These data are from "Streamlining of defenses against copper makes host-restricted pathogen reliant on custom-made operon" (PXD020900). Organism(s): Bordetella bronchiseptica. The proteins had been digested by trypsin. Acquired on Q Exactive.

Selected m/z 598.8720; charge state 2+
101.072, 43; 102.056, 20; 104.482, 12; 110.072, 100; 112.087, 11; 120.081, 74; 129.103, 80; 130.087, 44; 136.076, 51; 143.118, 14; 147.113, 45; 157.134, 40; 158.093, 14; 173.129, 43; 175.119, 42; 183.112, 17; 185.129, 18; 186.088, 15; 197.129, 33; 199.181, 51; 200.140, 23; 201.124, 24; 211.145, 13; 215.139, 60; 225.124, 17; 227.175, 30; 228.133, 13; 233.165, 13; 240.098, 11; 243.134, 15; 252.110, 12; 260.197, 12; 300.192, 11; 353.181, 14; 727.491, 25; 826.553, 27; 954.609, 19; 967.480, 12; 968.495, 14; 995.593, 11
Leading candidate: ELQVTRPLLK (prob. 99%)
Elemental formula: C54H97N15O15
Precursor error: +0.5 ppm
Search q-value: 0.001
Protein: Membrane fusion protein (MFP) family protein (L490_0943, A0ABR4RHE2)
Protein positions: 240-249
Taxon: Bordetella bronchiseptica
Observed mass: 1195.729 Da
Order taken from the database: E1-L2, T5-L8
Peak assignments: [(101.072, "imm. Q"), (102.056, "a1"), (112.087, "imm. R-NH3"), (129.103, "y1-H2O"), (130.087, "y1-NH3"), (147.113, "y1"), (215.139, "a2"), (225.124, "b2-H2O"), (243.134, "b2"), (260.197, "y2"), (353.181, "b3-H2O"), (727.491, "y6"), (826.553, "y7"), (954.609, "y8")]